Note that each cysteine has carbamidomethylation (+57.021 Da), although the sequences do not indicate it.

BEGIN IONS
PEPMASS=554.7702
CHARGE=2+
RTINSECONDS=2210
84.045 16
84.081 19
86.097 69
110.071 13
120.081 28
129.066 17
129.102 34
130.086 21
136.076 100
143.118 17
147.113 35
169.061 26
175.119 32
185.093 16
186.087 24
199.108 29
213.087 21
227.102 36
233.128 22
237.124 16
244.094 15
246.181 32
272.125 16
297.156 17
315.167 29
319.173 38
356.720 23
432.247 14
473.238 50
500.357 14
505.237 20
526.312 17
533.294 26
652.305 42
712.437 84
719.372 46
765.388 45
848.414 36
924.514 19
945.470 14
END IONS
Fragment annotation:
y1 +K: 147.11
y2 +V: 246.18
y4 +GE: 432.25
y5 +T: 533.29
y6 +W: 719.37
y7 +E: 848.41
y8 +P: 945.47
y8^2: 473.24
y1-H2O: 129.10
y1-NH3: 130.09
a2: 233.13
imm(E-H2O): 84.05
imm(K-NH3): 84.08
imm(Y): 136.08
Ranked matches:
1) YPEWTGEVK (prob. 99%)
Mods: none; Calculated monoisotopic mass: 1107.5237 Da; Precursor mass error: +2.0 ppm; Explained intensity: 39%; Bond coverage: 7 of 8; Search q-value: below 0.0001; Observed mass: 1107.526 Da; Order not fixed by the main ion series: G6-E7

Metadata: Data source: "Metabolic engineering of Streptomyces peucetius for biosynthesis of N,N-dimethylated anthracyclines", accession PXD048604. This one is from Streptomyces peucetius subsp. caesius. Biomass lysed in SDS buffer, chloroform-methanol precipitation, RapiGest, DTT/iodoacetamide, trypsin digestion, StageTip C18 desalting; nanoLC (HSS T3 C18) on Q Exactive HF, positive DDA, MaxQuant LFQ. Digestion was done with trypsin. The peptide ions were fragmented by HCD; the mass spectrometer was Q Exactive HF.